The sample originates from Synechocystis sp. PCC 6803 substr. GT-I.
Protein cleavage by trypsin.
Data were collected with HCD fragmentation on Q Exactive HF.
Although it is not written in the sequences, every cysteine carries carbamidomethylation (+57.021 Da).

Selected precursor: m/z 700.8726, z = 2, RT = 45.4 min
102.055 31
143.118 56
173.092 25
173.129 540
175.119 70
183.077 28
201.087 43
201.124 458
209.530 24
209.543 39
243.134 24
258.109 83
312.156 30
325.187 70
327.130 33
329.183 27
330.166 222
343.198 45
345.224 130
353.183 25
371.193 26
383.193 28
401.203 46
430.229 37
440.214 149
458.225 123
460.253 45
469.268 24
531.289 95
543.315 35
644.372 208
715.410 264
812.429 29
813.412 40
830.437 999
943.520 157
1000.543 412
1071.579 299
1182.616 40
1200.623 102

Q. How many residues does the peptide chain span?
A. Residue count: 14.

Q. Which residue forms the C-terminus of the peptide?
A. R, that is, arginine.

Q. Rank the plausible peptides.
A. SLEAGIN[Deamidated]ALADAVR
Match confidence: 99%

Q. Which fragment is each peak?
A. y1 at 175.12, y3 at 345.22, y4 at 460.25, y5 at 531.29, y6 at 644.37, y7 at 715.41, y8 at 830.44, y9 at 943.52, y10 at 1000.54, y11 at 1071.58, y12 at 1200.62, b2 at 201.12, b3 at 330.17, b4 at 401.20, b5 at 458.23, y8-H2O at 812.43, y8-NH3 at 813.41, y12-H2O at 1182.62, b3-H2O at 312.16, b4-H2O at 383.19, b5-H2O at 440.21, a2 at 173.13, a5 at 430.23, internal EA-CO at 173.09, internal EA-H2O at 183.08, internal EA at 201.09, internal LE at 243.13, internal EAG at 258.11, internal LEAG at 371.19, immonium E at 102.06

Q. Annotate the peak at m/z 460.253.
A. The peak at m/z 460.253 is assigned to y4, which represents the last 4 residues (DAVR), charge 1+.

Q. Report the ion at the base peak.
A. m/z 830.437, ion y8, the last 8 residues (NALADAVR), charge 1+.